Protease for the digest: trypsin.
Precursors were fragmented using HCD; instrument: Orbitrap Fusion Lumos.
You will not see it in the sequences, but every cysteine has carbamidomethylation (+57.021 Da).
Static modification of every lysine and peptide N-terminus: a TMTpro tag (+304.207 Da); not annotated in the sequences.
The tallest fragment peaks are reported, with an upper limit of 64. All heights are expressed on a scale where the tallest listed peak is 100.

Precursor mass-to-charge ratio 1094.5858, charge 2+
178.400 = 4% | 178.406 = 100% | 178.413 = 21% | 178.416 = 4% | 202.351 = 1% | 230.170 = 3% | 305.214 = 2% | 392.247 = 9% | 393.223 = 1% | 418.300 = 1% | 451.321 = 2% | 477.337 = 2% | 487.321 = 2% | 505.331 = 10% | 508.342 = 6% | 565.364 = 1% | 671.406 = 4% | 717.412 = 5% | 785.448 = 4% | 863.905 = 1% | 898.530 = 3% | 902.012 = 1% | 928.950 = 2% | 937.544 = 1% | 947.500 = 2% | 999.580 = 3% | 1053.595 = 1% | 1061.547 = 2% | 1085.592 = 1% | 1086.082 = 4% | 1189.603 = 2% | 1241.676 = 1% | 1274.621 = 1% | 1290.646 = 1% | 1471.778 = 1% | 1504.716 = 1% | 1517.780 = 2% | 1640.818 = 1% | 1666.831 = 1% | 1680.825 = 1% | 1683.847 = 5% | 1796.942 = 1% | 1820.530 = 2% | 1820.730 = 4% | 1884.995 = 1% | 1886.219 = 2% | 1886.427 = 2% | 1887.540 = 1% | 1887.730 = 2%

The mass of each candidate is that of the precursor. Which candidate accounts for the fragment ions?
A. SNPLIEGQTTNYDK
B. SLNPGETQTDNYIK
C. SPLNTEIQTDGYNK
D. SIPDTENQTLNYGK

Candidate D. b and y ion matches: 3 for A, 5 for B, 5 for C and 19 for D.

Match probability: 99%
Ion assignments: 505.331 b(2) | 392.247 b(1) | 508.342 y(2) | 1683.847 y(12) | 717.412 b(4) | 785.448 y(4) | 1086.082 prec-NH3²⁺ | 671.406 y(3) | 898.530 y(5) | 999.580 y(6) | 305.214 cleaved tag | 451.321 y(1) | 477.337 a(2) | 947.500 b(6) | 1189.603 b(8) | 487.321 b(2)-H2O | 1517.780 b(11) | 1061.547 b(7) | 1085.592 prec-H2O²⁺ | 1471.778 y(10) | 1241.676 y(8) | 1290.646 b(9) | 1666.831 y(12)-NH3 | 1680.825 b(12) | 1796.942 y(13)